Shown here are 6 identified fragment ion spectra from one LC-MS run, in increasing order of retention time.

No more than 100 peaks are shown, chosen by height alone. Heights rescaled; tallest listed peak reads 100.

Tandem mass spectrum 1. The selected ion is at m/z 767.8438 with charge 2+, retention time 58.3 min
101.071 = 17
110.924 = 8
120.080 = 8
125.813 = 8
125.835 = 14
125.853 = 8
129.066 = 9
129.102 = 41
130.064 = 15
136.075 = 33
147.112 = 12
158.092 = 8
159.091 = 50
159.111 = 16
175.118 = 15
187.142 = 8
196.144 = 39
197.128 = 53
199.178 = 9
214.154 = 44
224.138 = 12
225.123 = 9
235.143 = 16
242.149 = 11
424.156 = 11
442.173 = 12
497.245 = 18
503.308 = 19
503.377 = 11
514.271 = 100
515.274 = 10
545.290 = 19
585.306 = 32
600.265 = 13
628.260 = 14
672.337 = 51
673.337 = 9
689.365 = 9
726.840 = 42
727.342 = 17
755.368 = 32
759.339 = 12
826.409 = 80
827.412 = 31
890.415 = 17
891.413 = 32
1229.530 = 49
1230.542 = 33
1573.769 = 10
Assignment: QLGCGWAM[+15.9949]SAPGNAR 90%
Annotation:
514.271  y5
826.409  y9-64
672.337  y7
159.091  imm(W)
214.154  a2
585.306  y6
827.412  y9-64 13C
497.245  y5-17
890.415  y9
101.071  a1
175.118  y1
628.260  b6-17
759.339  precursor-17^2
224.138  b2-18
442.173  b5-17
242.149  b2
515.274  y5 13C
673.337  y7 13C
225.123  b2-17
158.092  y1-17

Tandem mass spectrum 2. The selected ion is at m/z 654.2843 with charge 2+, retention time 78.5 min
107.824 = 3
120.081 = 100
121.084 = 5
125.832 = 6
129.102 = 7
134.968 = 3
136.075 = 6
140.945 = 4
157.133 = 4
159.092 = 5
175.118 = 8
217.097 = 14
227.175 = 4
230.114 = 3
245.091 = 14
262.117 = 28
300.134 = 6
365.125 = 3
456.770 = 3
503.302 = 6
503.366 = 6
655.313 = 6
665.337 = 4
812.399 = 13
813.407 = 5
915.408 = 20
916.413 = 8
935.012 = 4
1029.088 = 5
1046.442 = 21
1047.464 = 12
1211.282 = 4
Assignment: FNMCFNYNVR 99%
Annotation:
120.081  imm(F)
262.117  b2
1046.442  y8
915.408  y7
245.091  b2-17
812.399  y6
175.118  y1
916.413  y7 13C
136.075  imm(Y)
813.407  y6 13C
121.084  imm(F) 13C
665.337  y5
365.125  int. CFN

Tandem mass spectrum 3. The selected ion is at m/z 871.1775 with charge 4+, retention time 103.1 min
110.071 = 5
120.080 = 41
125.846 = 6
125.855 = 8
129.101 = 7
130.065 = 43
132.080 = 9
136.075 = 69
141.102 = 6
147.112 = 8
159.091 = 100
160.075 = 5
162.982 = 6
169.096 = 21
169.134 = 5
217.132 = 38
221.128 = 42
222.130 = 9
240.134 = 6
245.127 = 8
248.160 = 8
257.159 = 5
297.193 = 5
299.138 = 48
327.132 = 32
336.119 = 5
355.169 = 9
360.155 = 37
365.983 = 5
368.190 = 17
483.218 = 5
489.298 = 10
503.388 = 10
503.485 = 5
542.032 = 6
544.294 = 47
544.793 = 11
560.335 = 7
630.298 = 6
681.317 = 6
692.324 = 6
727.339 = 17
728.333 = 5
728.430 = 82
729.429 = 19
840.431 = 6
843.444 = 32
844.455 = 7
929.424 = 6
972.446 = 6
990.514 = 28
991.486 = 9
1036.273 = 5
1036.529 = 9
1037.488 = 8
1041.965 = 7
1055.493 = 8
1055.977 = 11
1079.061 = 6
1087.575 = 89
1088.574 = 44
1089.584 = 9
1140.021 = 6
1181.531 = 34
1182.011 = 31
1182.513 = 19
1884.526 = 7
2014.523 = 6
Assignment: YYYDGKDYIEFNKEIPAWVPFDPAAQITK 90%
Annotation:
159.091  imm(W)
1087.575  y10
728.430  y7
136.075  imm(Y)
299.138  a2
544.294  y10^2
1088.574  y10 13C
120.080  imm(F)
217.132  int. PF-28
360.155  int. PFD
1181.531  b9
327.132  b2
843.444  y8
990.514  y9
169.096  int. PA
729.429  y7 13C
368.190  int. PAAQ
544.793  y10^2 13C
489.298  y4
1089.584  y10 13C2
248.160  y2
245.127  int. PF
1055.493  b17^2
147.112  y1
844.455  y8 13C
129.101  y1-18
560.335  y5
240.134  int. PAA
1140.021  b18-17^2
141.102  int. PA-28
336.119  int. YDG

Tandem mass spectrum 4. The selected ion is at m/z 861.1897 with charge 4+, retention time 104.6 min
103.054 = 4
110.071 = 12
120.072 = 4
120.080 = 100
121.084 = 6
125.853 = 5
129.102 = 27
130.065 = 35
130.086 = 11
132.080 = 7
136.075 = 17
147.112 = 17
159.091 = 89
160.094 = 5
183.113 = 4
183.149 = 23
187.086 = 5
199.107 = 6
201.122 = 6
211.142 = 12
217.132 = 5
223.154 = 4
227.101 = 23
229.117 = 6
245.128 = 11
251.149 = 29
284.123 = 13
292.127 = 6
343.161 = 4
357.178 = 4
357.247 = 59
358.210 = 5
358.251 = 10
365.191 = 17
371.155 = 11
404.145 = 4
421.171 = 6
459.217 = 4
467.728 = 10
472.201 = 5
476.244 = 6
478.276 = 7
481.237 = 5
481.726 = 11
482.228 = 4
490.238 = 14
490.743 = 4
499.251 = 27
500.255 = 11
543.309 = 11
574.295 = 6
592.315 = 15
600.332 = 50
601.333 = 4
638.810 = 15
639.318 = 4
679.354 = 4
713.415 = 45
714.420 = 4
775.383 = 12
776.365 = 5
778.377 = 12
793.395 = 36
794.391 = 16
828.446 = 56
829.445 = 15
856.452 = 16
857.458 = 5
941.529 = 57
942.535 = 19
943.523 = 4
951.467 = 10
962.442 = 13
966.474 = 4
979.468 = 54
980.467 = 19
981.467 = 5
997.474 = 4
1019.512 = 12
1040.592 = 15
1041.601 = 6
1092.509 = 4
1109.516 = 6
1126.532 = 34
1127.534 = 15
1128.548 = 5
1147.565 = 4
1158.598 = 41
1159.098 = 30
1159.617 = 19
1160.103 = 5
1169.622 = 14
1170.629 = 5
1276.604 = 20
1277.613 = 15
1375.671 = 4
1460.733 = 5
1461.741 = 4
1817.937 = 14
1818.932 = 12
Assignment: LHNLNSNWFPEGSKPFIYQEVIDLGGEPIK 99%
Annotation:
120.080  imm(F)
159.091  imm(W)
357.247  y3
941.529  y9
828.446  y8
979.468  b8
600.332  y6
713.415  y7
1158.598  y21^2
793.395  b7
1126.532  b9
1159.098  y21^2 13C
251.149  b2
129.102  y1-18
499.251  int. PEGSK
183.149  int. PI-28
227.101  int. PE
980.467  b8 13C
942.535  y9 13C
147.112  y1
136.075  imm(Y)
365.191  b3
1127.534  b9 13C
829.445  y8 13C
1040.592  y10
592.315  b5
1169.622  y11
1817.937  y16
490.238  b8^2
962.442  b8-17
284.123  int. PEG
211.142  int. PI
775.383  b7-18
110.071  imm(H)
1818.932  y16 13C
778.377  int. PFIYQE
130.086  y1-17
371.155  int. PEGS
500.255  int. PEGSK 13C
481.726  b8-17^2
543.309  y5
245.128  int. FP
358.251  y3 13C
478.276  b4
121.084  imm(F) 13C
292.127  int. YQ
229.117  int. EV
1041.601  y10 13C
199.107  int. PE-28
1109.516  b9-17
201.122  int. EV-28
421.171  int. YQE
217.132  int. FP-28
776.365  b7-17
981.467  b8 13C2
1170.629  y11 13C
358.210  int. PFI
1460.733  y13
160.094  imm(W) 13C
481.237  b8-18^2
601.333  y6 13C
714.420  y7 13C
223.154  a2
482.228  b8-17^2 13C
679.354  b6
343.161  int. DLGG
1461.741  y13 13C
490.743  b8^2 13C

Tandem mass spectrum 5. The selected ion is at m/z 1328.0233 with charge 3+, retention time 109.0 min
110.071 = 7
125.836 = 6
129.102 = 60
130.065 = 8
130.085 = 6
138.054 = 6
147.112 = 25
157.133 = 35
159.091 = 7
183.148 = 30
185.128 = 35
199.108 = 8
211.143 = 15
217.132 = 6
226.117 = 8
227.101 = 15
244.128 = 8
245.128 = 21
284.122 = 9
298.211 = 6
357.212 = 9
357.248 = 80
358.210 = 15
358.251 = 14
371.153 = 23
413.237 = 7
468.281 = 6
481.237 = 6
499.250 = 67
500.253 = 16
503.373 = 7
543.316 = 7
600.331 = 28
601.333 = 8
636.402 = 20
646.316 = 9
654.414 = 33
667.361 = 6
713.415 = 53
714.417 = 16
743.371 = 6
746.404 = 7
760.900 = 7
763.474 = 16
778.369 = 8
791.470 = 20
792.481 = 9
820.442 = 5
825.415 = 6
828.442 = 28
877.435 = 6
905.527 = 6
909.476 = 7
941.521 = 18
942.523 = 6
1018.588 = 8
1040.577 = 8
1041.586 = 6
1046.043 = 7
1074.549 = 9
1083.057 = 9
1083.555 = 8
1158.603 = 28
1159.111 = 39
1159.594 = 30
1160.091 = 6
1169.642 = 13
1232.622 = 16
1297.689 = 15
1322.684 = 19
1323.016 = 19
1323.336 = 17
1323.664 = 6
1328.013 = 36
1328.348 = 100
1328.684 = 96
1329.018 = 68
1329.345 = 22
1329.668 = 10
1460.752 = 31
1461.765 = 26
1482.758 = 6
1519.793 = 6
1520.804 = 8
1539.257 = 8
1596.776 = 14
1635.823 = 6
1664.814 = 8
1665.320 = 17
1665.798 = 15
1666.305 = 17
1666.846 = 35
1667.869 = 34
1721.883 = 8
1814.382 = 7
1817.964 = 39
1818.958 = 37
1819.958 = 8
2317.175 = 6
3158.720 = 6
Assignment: AILDKLHNLNSNWFPEGSKPFIYQEVIDLGGEPIK 99%
Annotation:
357.248  y3
499.250  int. PEGSK
129.102  y1-18
713.415  y7
1817.964  y16
1159.111  y21^2 13C
1818.958  y16 13C
185.128  b2
157.133  a2
1666.846  b14
654.414  b6
1460.752  y13
183.148  int. PI-28
1158.603  y21^2
828.442  y8
600.331  y6
1461.765  y13 13C
147.112  y1
371.153  int. PEGS
245.128  int. FP
636.402  b6-18
791.470  b7
941.521  y9
1665.320  y29^2 13C
763.474  a7
714.417  y7 13C
500.253  int. PEGSK 13C
1297.689  y12
358.210  int. PFI
227.101  int. PE
211.143  int. PI
358.251  y3 13C
1169.642  y11
357.212  y7^2
284.122  int. PEG
1083.057  b19^2
1074.549  b19-17^2
1018.588  b9
1520.804  b13 13C
1539.257  y27^2
1040.577  y10
1664.814  y29^2
778.369  int. PFIYQE
601.333  y6 13C
199.108  int. PE-28
1819.958  y16 13C2
1083.555  b19^2 13C
244.128  int. DK
543.316  y5
413.237  b4
909.476  y16^2
110.071  imm(H)
159.091  imm(W)
130.085  y1-17
1519.793  b13
217.132  int. FP-28
298.211  b3
905.527  b8
667.361  b12^2
942.523  y9 13C
825.415  b14-17^2
468.281  y4-18
1041.586  y10 13C

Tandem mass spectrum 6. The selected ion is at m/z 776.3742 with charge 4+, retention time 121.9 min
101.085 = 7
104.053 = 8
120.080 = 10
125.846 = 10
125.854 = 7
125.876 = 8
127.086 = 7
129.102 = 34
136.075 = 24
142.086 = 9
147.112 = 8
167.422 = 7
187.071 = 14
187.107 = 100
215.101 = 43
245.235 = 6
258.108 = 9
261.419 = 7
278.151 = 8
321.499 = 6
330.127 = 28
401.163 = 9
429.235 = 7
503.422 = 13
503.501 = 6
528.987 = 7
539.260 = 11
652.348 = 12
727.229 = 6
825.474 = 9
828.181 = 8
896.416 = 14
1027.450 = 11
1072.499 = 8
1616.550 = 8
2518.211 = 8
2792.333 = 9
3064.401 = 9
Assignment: DVDAAYMNKVELEAKVDALMDEINFMK 90%
Annotation:
187.107  a2
215.101  b2
129.102  y1-18
330.127  b3
136.075  imm(Y)
187.071  int. DA
896.416  y7
652.348  y5
1027.450  y8
539.260  y4
120.080  imm(F)
401.163  b4
258.108  int. DAA
104.053  imm(M)
278.151  y2
147.112  y1

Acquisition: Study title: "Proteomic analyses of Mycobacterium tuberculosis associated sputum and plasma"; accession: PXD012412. The study covers Mycobacterium tuberculosis and Homo sapiens. Proteins digested by filter-aided sample preparation (FASP) with trypsin; shotgun LC-MS/MS on an Ultimate 3000 nano-LC coupled to a Q Exactive mass spectrometer, data-dependent acquisition. Sample conditions: extract: FASP tryptic digest. The enzyme used for digestion was trypsin. How were the spectra acquired? On Q Exactive, using HCD.